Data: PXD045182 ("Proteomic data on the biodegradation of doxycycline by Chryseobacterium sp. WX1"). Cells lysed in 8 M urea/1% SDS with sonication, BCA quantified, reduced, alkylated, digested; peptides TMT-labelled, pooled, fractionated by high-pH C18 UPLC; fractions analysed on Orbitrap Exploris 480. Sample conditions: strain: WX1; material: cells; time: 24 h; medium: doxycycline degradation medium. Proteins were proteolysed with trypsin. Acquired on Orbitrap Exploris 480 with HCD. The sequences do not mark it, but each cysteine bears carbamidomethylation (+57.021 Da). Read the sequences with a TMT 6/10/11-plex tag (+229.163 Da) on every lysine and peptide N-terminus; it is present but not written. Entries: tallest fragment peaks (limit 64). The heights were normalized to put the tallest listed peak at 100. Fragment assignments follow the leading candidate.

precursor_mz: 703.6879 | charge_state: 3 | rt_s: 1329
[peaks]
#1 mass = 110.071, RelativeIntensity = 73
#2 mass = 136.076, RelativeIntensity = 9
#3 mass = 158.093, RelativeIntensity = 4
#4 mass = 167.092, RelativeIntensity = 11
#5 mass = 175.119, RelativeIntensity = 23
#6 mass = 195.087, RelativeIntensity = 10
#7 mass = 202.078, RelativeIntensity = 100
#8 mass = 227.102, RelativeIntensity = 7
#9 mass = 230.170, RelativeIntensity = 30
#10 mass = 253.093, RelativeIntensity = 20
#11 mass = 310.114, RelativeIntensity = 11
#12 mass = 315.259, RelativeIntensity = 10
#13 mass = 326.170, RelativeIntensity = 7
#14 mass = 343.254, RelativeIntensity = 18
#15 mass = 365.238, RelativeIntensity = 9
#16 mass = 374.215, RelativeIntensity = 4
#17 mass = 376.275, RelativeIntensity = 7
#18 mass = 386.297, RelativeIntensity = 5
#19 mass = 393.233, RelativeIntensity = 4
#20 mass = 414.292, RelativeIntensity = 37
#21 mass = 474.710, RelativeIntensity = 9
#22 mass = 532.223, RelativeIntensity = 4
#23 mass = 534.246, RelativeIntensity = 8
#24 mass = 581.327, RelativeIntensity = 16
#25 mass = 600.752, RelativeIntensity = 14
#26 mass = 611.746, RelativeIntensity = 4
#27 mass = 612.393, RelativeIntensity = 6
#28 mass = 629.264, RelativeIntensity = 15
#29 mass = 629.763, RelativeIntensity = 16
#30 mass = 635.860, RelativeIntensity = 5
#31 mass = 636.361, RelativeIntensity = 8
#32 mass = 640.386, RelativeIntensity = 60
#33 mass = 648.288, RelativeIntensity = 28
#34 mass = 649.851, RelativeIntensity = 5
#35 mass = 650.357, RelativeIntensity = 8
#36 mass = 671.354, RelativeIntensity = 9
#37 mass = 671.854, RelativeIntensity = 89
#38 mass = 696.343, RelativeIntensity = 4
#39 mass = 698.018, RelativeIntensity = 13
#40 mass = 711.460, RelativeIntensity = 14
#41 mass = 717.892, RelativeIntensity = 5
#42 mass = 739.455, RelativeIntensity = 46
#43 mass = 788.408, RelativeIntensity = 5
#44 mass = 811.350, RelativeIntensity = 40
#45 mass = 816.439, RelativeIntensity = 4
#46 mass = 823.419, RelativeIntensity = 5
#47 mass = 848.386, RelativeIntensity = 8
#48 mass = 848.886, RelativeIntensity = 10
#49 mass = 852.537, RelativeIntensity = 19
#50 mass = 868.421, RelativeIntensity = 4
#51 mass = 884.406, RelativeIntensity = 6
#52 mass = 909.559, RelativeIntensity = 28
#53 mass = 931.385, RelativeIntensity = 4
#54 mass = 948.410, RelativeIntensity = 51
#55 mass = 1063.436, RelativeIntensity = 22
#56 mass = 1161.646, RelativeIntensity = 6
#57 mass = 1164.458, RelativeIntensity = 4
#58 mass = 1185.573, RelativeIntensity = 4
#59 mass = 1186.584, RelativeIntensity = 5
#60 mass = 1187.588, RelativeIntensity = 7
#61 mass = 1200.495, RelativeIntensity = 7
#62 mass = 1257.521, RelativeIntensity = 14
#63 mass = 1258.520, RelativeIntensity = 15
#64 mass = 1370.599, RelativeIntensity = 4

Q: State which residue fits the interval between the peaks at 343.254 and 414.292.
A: Between the peaks lies a gap of 71.038, matching alanine (A), for which the residue mass is 71.037.

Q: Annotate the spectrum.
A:
- 110.071: Imm-H
- 136.076: Imm-Y
- 158.093: y1-NH3
- 167.092: GH-CO internal
- 175.119: y1
- 195.087: GH internal
- 227.102: PE internal
- 230.170: cleaved tag
- 253.093: HD internal
- 310.114: GHD internal
- 315.259: a1
- 326.170: PEV internal
- 343.254: b1
- 374.215: y3
- 386.297: a2
- 414.292: b2
- 474.710: y7^2+
- 532.223: y8^2+
- 534.246: y4
- 581.327: b9^2+
- 600.752: y9^2+
- 612.393: a4
- 629.264: y10^2+
- 629.763: y10^2+ isotope
- 640.386: b4
- 648.288: y5
- 649.851: b10^2+
- 650.357: b10^2+ isotope
- 698.018: precursor-NH3^3+
- 711.460: a5
- 739.455: b5
- 788.408: b12^2+
- 811.350: y6
- 848.386: y14^2+
- 848.886: y14^2+ isotope
- 852.537: b6
- 868.421: b13^2+
- 909.559: b7
- 931.385: y7-NH3
- 948.410: y7
- 1063.436: y8
- 1161.646: b9
- 1200.495: y9
- 1257.521: y10
- 1258.520: y10 isotope
- 1370.599: y11

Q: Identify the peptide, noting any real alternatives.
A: LAPEVIGHDHYNCAQR
Certainty: 99%